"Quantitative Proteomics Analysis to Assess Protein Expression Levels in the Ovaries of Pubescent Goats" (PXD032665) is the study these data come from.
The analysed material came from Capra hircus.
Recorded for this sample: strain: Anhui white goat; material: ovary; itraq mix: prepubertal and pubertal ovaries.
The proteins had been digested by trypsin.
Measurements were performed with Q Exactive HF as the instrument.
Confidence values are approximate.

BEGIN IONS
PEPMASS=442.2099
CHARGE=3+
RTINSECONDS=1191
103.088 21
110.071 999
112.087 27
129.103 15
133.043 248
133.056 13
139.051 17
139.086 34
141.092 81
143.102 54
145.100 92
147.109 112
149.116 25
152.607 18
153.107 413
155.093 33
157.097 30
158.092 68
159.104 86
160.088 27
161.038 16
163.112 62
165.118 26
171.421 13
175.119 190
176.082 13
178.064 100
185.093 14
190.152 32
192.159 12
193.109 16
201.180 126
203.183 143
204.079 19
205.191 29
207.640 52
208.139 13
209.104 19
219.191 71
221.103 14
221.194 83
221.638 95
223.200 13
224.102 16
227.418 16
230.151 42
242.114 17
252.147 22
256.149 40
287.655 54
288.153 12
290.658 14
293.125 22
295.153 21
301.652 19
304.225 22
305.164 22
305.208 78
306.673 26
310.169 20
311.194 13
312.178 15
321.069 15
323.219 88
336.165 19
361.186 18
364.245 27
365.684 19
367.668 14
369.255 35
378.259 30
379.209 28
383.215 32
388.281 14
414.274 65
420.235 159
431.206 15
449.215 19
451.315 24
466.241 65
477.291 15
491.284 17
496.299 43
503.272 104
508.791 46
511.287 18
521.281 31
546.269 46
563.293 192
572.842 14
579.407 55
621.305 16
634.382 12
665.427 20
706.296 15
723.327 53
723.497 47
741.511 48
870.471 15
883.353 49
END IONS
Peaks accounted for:
- y1, 175.12
- y3, 379.21
- y4, 466.24
- y5, 563.29
- y6, 723.33
- y7, 883.35
- b1^2, 221.64
- b2^2, 301.65
- y1-NH3, 158.09
- y2-NH3, 305.16
- y4-NH3, 449.22
- y5-NH3, 546.27
- y6-NH3, 706.30
- a1, 414.27
- internal-PSG-H2O, 224.10
- internal-PSG, 242.11
- immonium H, 110.07
- immonium R-NH3, 112.09
- immonium C(cam), 133.04
Sequences that fit:
- [+304.2054]-HC[+57.0215]C[+57.0215]PSGFR (confident, 99%)
Modifications: an iTRAQ 8-plex tag on the N-terminus, carbamidomethylation on C2 and carbamidomethylation on C3 | Elemental formula: C48[13C]7H85N18[15N]O15S2 | Intensity explained: 40% | Cleavages seen: 6 of 7 | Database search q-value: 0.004